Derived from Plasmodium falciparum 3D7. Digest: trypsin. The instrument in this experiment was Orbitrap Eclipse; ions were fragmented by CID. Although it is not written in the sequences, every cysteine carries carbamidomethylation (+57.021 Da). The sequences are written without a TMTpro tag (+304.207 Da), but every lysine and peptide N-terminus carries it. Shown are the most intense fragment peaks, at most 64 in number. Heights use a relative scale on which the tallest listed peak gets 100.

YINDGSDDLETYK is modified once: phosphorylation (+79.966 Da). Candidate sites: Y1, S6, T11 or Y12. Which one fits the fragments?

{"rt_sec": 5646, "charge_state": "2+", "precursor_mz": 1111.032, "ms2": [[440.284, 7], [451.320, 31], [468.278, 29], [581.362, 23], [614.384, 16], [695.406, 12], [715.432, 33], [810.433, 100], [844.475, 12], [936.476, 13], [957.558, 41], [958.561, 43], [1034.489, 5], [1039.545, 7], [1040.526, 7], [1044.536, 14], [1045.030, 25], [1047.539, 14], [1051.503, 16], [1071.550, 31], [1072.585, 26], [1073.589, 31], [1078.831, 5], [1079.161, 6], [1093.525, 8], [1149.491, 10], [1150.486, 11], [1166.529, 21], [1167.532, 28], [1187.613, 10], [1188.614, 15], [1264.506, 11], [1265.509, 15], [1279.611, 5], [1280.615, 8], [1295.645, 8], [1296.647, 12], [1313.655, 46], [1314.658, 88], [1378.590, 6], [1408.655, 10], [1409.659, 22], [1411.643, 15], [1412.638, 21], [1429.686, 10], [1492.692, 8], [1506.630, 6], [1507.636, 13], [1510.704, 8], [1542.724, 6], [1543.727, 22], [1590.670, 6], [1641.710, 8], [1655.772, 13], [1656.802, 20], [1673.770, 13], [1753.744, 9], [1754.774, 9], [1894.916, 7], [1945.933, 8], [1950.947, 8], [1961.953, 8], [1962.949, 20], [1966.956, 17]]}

Fits S6, not Y1: b1 at 468.278, b2 at 581.362 and b4 at 810.433. There is a fit between y3 at 715.432, y5 at 957.558 and y6 at 1072.585 and S6, and none between y3 at 715.432, y5 at 957.558 and y6 at 1072.585 and T11. Supporting ion data: y3 at 715.432, y5 at 957.558 and y6 at 1072.585. Fit: S6, not Y12. The position is S6, as in YINDGS[+79.9663]DDLETYK.

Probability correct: 99%
Labelled peaks: y1 (451.32); y2 (614.38); y3 (715.43); y4 (844.48); y5 (957.56); y6 (1072.59); y7 (1187.61); y9 (1411.64); b1 (468.28); b2 (581.36); b3 (695.41); b4 (810.43); b8 (1264.51); b10 (1506.63); y9-H3PO4 (1313.66); y11-H3PO4 (1542.72); b6-H3PO4 (936.48); b7-H3PO4 (1051.50); b8-H3PO4 (1166.53); b9-H3PO4 (1279.61); b10-H3PO4 (1408.66); a1 (440.28); y5 isotope (958.56); y6 isotope (1073.59); b8-H3PO4 isotope (1167.53); y7 isotope (1188.61); b8 isotope (1265.51); b9-H3PO4 isotope (1280.62); y9 isotope (1412.64)